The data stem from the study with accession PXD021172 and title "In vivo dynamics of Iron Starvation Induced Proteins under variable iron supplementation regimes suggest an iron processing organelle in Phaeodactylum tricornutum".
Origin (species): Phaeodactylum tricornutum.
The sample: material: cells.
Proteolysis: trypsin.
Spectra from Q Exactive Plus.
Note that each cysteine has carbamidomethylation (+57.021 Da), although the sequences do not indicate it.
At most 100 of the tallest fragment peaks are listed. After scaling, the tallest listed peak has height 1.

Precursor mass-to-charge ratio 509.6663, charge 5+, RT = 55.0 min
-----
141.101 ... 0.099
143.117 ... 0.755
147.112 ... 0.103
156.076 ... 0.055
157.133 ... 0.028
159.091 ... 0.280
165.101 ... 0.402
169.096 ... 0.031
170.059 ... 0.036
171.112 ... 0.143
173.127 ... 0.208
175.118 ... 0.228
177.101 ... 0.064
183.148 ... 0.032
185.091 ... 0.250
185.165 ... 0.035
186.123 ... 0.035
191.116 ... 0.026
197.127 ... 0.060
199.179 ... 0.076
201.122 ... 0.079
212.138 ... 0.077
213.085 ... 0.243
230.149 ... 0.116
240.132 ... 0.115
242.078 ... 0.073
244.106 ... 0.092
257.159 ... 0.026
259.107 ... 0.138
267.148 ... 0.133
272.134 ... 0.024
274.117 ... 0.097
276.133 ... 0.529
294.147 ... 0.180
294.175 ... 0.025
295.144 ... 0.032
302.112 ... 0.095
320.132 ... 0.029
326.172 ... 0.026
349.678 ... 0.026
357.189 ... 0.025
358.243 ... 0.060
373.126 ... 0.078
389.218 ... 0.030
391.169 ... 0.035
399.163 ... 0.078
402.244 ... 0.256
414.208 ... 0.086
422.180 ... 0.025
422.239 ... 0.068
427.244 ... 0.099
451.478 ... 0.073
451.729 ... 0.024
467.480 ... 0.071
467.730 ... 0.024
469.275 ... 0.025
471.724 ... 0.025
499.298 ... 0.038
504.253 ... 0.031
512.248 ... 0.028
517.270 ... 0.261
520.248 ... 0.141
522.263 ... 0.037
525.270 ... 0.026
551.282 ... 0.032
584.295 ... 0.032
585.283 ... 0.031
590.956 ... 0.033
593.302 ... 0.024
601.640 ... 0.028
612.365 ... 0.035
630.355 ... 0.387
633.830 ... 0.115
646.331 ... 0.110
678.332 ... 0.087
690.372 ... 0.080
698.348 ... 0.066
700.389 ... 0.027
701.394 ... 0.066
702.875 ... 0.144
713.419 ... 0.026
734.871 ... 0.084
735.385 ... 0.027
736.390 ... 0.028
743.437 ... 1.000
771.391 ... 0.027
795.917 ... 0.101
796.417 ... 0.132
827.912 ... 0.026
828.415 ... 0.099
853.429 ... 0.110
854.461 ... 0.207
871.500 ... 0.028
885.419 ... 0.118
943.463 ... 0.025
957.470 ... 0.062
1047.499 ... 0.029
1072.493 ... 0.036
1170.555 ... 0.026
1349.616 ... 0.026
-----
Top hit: EAHALAESLGWIVKPDGEYFRR
Certainty: fairly high
Alternative assignments: none in contention
PTMs: none
Monoisotopic mass: 2543.2921 Da
Precursor mass error: +1.2 ppm
Bond coverage: 10 of 21
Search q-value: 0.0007
From protein: Carbamate kinase (PHATRDRAFT_24238, B7GEM7)
Protein positions: 126-147
Precursor neutral mass: 2543.295 Da
Order not shown by the fragments: E1-H3, A4-L5, E7-W11, G17-R21
Ion assignments: {"159.09": "imm. W", "175.12": "y1", "320.13": "b3-H2O", "391.17": "b4-H2O", "414.21": "y6²⁺", "471.72": "y7²⁺", "504.25": "b5-H2O", "520.25": "y8²⁺", "522.26": "b5", "584.30": "y9²⁺", "593.30": "b6", "633.83": "y10²⁺", "690.37": "y11²⁺", "736.39": "y19³⁺", "943.46": "b18-H2O²⁺"}
Likely co-fragmented peptide: FQLLDLNR/2 at m/z 509.79, with b2 276.13, b3 389.22, y3 402.24, y4 517.27, y5 630.36, y6 743.44, y7 871.50